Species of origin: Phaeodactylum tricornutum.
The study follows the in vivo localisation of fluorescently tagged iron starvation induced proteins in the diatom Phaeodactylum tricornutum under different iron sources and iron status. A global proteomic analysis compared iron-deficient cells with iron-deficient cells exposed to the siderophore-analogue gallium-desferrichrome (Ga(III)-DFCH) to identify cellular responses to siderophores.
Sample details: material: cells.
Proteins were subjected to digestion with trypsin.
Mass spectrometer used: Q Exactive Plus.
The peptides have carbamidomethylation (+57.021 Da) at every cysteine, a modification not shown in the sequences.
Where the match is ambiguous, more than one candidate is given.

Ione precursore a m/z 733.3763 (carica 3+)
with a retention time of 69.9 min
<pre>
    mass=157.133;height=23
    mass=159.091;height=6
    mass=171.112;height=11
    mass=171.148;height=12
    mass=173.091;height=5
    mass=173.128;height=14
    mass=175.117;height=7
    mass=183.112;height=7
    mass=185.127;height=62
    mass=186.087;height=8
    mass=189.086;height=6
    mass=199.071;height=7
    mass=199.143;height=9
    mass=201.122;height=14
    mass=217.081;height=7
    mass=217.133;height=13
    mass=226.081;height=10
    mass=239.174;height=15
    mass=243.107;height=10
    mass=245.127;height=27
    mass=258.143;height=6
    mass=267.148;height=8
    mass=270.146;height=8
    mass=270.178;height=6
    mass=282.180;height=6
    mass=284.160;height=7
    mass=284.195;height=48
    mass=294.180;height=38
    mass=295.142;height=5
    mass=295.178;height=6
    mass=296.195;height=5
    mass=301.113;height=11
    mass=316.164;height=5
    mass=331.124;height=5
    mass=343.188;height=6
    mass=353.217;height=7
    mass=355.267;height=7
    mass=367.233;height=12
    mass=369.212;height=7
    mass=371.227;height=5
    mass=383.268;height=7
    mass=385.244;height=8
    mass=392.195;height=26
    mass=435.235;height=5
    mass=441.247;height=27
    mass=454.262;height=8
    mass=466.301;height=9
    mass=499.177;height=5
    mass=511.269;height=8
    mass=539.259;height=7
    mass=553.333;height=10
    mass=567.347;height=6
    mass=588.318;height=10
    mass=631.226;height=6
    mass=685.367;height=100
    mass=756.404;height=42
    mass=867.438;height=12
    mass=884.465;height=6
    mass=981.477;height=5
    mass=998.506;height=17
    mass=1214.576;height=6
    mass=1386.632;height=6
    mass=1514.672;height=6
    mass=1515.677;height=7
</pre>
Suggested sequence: LAVVTSIGAGDSENQAPFFFK, 99%
Precursor error: +0.7 ppm | Matched intensity: 82% | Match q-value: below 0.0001 | Protein: NAD(P)-binding domain-containing protein (PHATRDRAFT_42659, B7FP35) | Observed mass: 2197.107 Da
Identified fragments: y5+ at 685.367, b2+ at 185.127, b3+ at 284.195, y6+ at 756.404, y2+ at 294.180, y3+ at 441.247, internal-PF at 245.127, internal-PFF at 392.195, a2+ at 157.133, y8+ at 998.506, internal-VT-CO at 173.128, internal-VT at 201.122, internal-PF-CO at 217.133, internal-VV-CO at 171.148, y7-NH3+ at 867.438, internal-AV at 171.112, internal-GAGD at 301.113, internal-NQ at 243.107, y4+ at 588.318, b6-H2O+ at 553.333, internal-VV at 199.143, b5-H2O+ at 466.301, internal-GAG at 186.087, internal-FF-CO at 267.148, internal-SE-H2O at 199.071, internal-SE at 217.081, a4+ at 355.267, internal-PFFF at 539.259, b4+ at 383.268, internal-VT-H2O at 183.112, y14+ 13C at 1515.677, y14+ at 1514.672, y10+ at 1214.576, y7+ at 884.465, internal-SIG at 258.143, internal-AVV at 270.178, y12+ at 1386.632, internal-TS at 189.086, y5++ at 343.188, internal-FF at 295.142, y8-NH3+ at 981.477, internal-SEN at 331.124, internal-APF at 316.164, internal-AVVT at 371.227